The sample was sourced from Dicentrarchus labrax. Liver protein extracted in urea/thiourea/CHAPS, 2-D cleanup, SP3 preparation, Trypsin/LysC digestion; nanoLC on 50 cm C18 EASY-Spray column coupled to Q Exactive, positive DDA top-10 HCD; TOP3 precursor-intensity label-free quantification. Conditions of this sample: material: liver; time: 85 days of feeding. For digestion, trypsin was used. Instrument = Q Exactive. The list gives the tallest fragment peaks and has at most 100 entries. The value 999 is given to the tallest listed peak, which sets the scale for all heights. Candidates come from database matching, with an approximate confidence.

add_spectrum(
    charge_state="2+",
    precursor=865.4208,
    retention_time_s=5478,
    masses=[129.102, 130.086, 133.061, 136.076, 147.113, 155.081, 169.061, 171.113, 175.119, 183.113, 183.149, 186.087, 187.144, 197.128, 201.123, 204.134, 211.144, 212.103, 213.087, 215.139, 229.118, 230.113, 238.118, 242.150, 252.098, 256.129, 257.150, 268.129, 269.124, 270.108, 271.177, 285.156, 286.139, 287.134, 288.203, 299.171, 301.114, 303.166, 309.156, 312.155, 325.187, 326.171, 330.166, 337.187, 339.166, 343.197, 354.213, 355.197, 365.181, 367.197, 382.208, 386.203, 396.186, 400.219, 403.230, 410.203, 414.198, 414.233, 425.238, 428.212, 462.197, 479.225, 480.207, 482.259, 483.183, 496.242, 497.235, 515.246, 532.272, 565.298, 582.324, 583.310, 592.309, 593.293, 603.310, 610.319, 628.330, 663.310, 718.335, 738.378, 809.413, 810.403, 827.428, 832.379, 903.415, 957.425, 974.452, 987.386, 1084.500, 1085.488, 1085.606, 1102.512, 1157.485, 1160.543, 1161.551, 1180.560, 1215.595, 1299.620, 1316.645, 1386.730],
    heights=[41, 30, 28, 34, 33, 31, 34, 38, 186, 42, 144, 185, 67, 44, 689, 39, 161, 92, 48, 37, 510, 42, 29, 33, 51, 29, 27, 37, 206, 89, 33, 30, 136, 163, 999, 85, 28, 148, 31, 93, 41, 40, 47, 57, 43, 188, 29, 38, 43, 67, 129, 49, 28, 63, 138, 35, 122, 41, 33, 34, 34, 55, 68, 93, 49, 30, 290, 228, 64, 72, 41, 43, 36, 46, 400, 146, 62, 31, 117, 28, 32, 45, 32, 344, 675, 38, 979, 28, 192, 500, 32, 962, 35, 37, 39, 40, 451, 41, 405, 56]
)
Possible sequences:
- DLGQTIQAANDAEDLR (secure, 99%)
Elemental formula: C70H116N22O29
Monoisotopic mass: 1728.8279 Da
Error: -0.5 ppm
Explained intensity: 80%
Taxon: Dicentrarchus labrax
Order not fixed by the main ion series: D1-L2
Fragment matches: 288.203 (y(2)) | 974.452 (y(9)) | 1102.512 (y(10)) | 201.123 (a(2)) | 903.415 (y(8)) | 229.118 (b(2)) | 1085.488 (y(10)-NH3) | 1215.595 (y(11)) | 1316.645 (y(12)) | 603.310 (y(5)) | 832.379 (y(7)) | 497.235 (b(5)-H2O) | 515.246 (b(5)) | 269.124 (int. GQT-H2O) | 1084.500 (y(10)-H2O) | 343.197 (int. QTI) | 175.119 (y(1)) | 186.087 (int. GQ) | 287.134 (int. GQT) | 610.319 (b(6)-H2O) | 403.230 (y(3)) | 286.139 (b(3)) | 414.198 (b(4)) | 718.335 (y(6)) | 212.103 (int. QT-H2O) | 299.171 (int. LGQ) | 187.144 (int. TI-CO) | 532.272 (y(4)) | 400.219 (int. LGQT) | 628.330 (b(6)) | 386.203 (y(3)-NH3) | 810.403 (b(8)-NH3) | 197.128 (int. TI-H2O) | 230.113 (int. QT) | 1299.620 (y(12)-NH3) | 325.187 (int. QTI-H2O) | 414.233 (int. TIQA) | 1180.560 (b(12)-H2O) | 957.425 (y(9)-NH3) | 171.113 (int. LG) | 215.139 (int. TI) | 268.129 (b(3)-H2O) | 242.150 (int. IQ) | 271.177 (y(2)-NH3) | 809.413 (b(8)-H2O) | 827.428 (b(8)) | 396.186 (b(4)-H2O) | 738.378 (b(7)-H2O) | 301.114 (int. AND)